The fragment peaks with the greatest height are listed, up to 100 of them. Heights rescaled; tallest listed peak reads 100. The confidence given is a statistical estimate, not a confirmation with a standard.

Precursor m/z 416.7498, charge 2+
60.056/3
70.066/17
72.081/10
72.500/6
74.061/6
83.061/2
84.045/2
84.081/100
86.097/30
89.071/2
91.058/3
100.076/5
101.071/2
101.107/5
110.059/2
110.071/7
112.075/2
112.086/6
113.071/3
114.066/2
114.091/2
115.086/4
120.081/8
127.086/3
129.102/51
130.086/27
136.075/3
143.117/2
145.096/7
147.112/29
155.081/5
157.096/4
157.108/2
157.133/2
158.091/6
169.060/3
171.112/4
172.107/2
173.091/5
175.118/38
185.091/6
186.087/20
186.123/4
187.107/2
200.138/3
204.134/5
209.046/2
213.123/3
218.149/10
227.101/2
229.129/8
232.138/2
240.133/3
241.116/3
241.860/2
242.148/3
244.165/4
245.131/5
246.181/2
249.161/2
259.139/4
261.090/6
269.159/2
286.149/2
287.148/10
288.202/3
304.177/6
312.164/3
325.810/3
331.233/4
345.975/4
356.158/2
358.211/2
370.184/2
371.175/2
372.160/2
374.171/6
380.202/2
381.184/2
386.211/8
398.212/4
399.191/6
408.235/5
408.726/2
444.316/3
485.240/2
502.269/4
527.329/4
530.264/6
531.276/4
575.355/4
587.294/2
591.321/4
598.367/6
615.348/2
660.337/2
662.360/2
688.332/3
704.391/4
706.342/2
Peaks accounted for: y1 = 147.112, y2 = 218.149, y3 = 331.233, y4 = 444.316, y5 = 575.355, y6 = 704.391, b4 = 502.269, b5 = 615.348, y1-H2O = 129.102, y1-NH3 = 130.086, y2-H2O = 200.138, b2-H2O = 240.133, b2-NH3 = 241.116, b3-H2O = 371.175, b3-NH3 = 372.160, b4-NH3 = 485.240, a1 = 101.107, precursor-NH3^2+ = 408.235, internal MLL = 358.211, internal EML = 374.171, Imm-E-H2O = 84.045, Imm-K-NH3 = 84.081, Imm-L/I = 86.097
Putative IDs:
* KEMLLAK (99%)
Modified residues: none
Chemical formula: C37H69N9O10S
Theoretical neutral mass: 831.4888 Da
Error: -4.5 ppm
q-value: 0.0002
Protein match: Pyruvate:ferredoxin oxidoreductase gamma subunit (porC, A0A0K2G9G6)
Location: 197-203
Species: Nitrospira moscoviensis
Observed mass: 831.485 Da

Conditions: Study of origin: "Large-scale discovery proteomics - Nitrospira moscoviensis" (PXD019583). The origin of the sample is Nitrospira moscoviensis. Conditions of this sample: run type: fraction series; strain: M-1; genome: NZ_CP011801.1; material: cells; medium: NOB mineral salts medium with nitrite; setting: membrane bioreactor, steady state; extract: soluble protein fraction, high pH reversed-phase fractionated; fraction: high pH fraction 3. The protein sample was treated with trypsin for digestion. Source instrument: Q Exactive.